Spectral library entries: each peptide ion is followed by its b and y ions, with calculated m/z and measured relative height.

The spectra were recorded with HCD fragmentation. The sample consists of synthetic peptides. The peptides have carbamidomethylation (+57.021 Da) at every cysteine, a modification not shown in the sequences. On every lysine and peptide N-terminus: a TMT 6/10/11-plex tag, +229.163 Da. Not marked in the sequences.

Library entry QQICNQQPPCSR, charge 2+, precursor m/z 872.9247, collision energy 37
175.119 (I=20) [y1]
262.151 (I=6) [y2]
358.229 (I=43) [b1]
486.287 (I=47) [b2]
519.234 (I=10) [y4]
599.371 (I=35) [b3]
616.287 (I=100) [y5]
744.346 (I=9) [y6]
759.402 (I=14) [b4]
986.447 (I=11) [y8]
1001.504 (I=28) [b6]
1129.562 (I=48) [b7]
1146.478 (I=29) [y9]
1259.562 (I=21) [y10]
1387.620 (I=21) [y11]
1570.730 (I=7) [b11]

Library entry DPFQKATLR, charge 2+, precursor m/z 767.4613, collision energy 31
175.119 (I=9) [y1]
345.197 (I=30) [b1]
460.288 (I=1) [y4]
573.340 (I=2) [b6^2]
589.318 (I=1) [b3]
595.366 (I=100) [y8^2]
623.863 (I=2) [b7^2]
680.405 (I=3) [b8^2]
717.377 (I=1) [b4]
817.546 (I=2) [y5]
945.604 (I=1) [y6]
1145.672 (I=1) [b6]
1189.725 (I=27) [y8]
1246.720 (I=1) [b7]
1359.804 (I=4) [b8]

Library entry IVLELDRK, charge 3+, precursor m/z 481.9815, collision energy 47
266.692 (I=32) [y2^2]
324.206 (I=3) [y3^2]
343.254 (I=91) [b1]
376.276 (I=51) [y1]
380.748 (I=15) [y4^2]
442.323 (I=100) [b2]
445.269 (I=2) [y5^2]
501.811 (I=5) [y6^2]
532.377 (I=6) [y2]
534.834 (I=2) [b7^2]
551.345 (I=7) [y7^2]
555.407 (I=46) [b3]
647.404 (I=1) [y3]
684.449 (I=30) [b4]
760.488 (I=2) [y4]
797.533 (I=3) [b5]
889.530 (I=2) [y5]
912.560 (I=7) [b6]
1002.615 (I=3) [y6]
1101.683 (I=1) [y7]

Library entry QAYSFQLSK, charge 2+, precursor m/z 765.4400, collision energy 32
358.229 (I=100) [b1]
376.276 (I=47) [y1]
429.266 (I=75) [b2]
463.308 (I=71) [y2]
576.392 (I=42) [y3]
592.329 (I=57) [b3]
679.361 (I=38) [b4]
704.450 (I=33) [y4]
826.430 (I=23) [b5]
851.519 (I=32) [y5]
938.551 (I=55) [y6]
954.488 (I=52) [b6]
1067.572 (I=31) [b7]
1101.614 (I=43) [y7]
1154.604 (I=16) [b8]
1172.651 (I=69) [y8]

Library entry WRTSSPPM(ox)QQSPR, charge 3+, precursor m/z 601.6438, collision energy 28
175.119 (I=56) [y1]
272.172 (I=44) [y2]
286.679 (I=31) [b2^2]
337.203 (I=12) [b3^2]
359.204 (I=31) [y3]
380.719 (I=25) [b4^2]
416.250 (I=12) [b1]
424.235 (I=100) [b5^2]
430.208 (I=12) [y7^2]
472.761 (I=25) [b6^2]
478.735 (I=56) [y8^2]
487.262 (I=31) [y4]
521.288 (I=31) [b7^2]
594.805 (I=31) [b8^2]
615.321 (I=50) [y5]
658.835 (I=19) [b9^2]
722.864 (I=19) [b10^2]
760.430 (I=6) [b4]
762.356 (I=12) [y6]
766.380 (I=25) [b11^2]
814.906 (I=6) [b12^2]
847.462 (I=25) [b5]
859.409 (I=38) [y7]
956.462 (I=25) [y8]

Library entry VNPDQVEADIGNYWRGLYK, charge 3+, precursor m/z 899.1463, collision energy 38
329.239 (I=54) [b1]
376.276 (I=27) [y1]
443.282 (I=62) [b2]
526.316 (I=5) [y6^2]
539.339 (I=16) [y2]
540.334 (I=8) [b3]
607.848 (I=3) [y7^2]
652.423 (I=3) [y3]
655.361 (I=35) [b4]
664.869 (I=3) [y8^2]
693.380 (I=8) [y9^2]
709.445 (I=27) [y4]
749.922 (I=100) [y10^2]
783.420 (I=19) [b5]
807.435 (I=3) [y11^2]
842.954 (I=16) [y12^2]
865.546 (I=5) [y5]
882.488 (I=11) [b6]
907.475 (I=11) [y13^2]
957.010 (I=5) [y14^2]
1011.531 (I=8) [b7]
1021.039 (I=19) [y15^2]
1078.552 (I=3) [y16^2]
1127.079 (I=19) [y17^2]
1184.100 (I=11) [y18^2]
1197.595 (I=22) [b9]
1498.837 (I=3) [y10]

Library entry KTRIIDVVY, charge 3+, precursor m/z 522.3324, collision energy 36
182.081 (I=9) [y1]
281.150 (I=2) [y2]
422.792 (I=1) [b3^2]
535.876 (I=2) [b5^2]
593.390 (I=100) [b6^2]
642.924 (I=23) [b7^2]
692.458 (I=5) [b8^2]
1185.772 (I=1) [b6]